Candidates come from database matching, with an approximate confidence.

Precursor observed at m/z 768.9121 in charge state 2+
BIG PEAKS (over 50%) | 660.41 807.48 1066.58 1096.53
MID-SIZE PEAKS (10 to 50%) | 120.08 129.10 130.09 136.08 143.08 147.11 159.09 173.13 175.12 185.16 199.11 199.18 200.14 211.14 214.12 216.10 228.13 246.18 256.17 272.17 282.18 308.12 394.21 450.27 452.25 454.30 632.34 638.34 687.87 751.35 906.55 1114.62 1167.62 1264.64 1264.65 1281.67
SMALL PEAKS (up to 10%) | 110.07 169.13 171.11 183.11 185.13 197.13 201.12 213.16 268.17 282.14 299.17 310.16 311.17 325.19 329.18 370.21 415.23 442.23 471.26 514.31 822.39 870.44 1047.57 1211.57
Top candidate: AALNTC(+57.02)VFPIGFVK [0.99]
PTMs: carbamidomethylation on C6 | Precursor error: -4.8 ppm | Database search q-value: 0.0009 | Observed mass: 1535.810 Da
Annotation: imm. F at 120.08; y_1-H2O at 129.10; y_1-NH3 at 130.09; b_2 at 143.08; y_1 at 147.11; internal IG at 171.11; internal AL at 185.13; internal LN-CO at 200.14; internal PI at 211.14; internal NT at 216.10; internal LN at 228.13; y_2 at 246.18; b_3 at 256.17; internal PIG at 268.17; internal ALN at 299.17; internal LNT-H2O at 311.17; internal LNT at 329.18; b_4 at 370.21; internal FPIG at 415.23; y_4 at 450.27; b_5 at 471.26; internal PIGFV at 514.31; y_11-H2O++ at 632.34; y_6 at 660.41; y_7 at 807.48; y_8 at 906.55; y_9 at 1066.58; y_10 at 1167.62; y_11-NH3 at 1264.64; y_11 at 1281.67

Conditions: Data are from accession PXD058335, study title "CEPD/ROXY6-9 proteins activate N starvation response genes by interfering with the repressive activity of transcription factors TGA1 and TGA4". Origin (species): Arabidopsis thaliana. Conditions of this sample: strain: Col-0; material: root; treatment: biotin 150 µM, 1 h; extract: streptavidin pull-down of biotinylated proteins. Proteolysis: trypsin. MS instrument: Q Exactive HF. Fragments with a clear isotope pattern were recalculated as singly charged ions.